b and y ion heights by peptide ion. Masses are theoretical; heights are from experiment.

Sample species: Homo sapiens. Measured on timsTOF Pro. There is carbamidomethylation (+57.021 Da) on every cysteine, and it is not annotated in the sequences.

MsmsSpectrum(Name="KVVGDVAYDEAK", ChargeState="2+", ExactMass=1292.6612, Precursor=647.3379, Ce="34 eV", peaks=[(218.150,57,"y2"),(327.239,100,"b3"),(347.193,35,"y3"),(384.261,48,"b4"),(462.219,43,"y4"),(499.287,40,"b5"),(598.356,31,"b6"),(625.283,69,"y5"),(669.393,55,"b7"),(696.320,77,"y6"),(795.388,29,"y7"),(832.456,23,"b8"),(910.415,37,"y8"),(947.483,44,"b9"),(967.437,93,"y9"),(1066.505,97,"y10"),(1076.526,36,"b10"),(1147.563,26,"b11"),(1165.573,17,"y11")])

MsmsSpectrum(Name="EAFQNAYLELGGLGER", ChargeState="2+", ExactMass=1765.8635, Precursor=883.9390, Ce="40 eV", peaks=[(348.155,23,"b3"),(361.183,42,"y3"),(474.267,21,"y4"),(476.214,42,"b4"),(531.289,6,"y5"),(588.310,100,"y6"),(590.257,42,"b5"),(661.294,35,"b6"),(701.394,40,"y7"),(824.357,24,"b7"),(830.437,98,"y8"),(937.441,42,"b8"),(943.521,54,"y9"),(1066.484,4,"b9"),(1106.584,35,"y10"),(1177.621,27,"y11"),(1179.568,4,"b10"),(1291.664,20,"y12"),(1293.611,5,"b12")])

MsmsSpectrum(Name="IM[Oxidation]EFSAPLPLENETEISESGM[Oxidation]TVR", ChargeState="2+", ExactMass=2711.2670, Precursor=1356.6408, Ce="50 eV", peaks=[(261.127,100,"b2"),(666.324,57,"y6"),(795.367,62,"y7"),(882.399,48,"y8"),(995.483,65,"y9"),(1115.581,60,"b10"),(1358.666,67,"b12")])

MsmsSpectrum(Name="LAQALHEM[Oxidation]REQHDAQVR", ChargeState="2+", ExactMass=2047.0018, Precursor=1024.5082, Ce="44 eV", peaks=[(313.187,70,"b3"),(402.246,100,"y3"),(473.283,67,"y4"),(588.310,42,"y5"),(634.367,42,"b6"),(725.369,74,"y6"),(763.410,70,"b7")])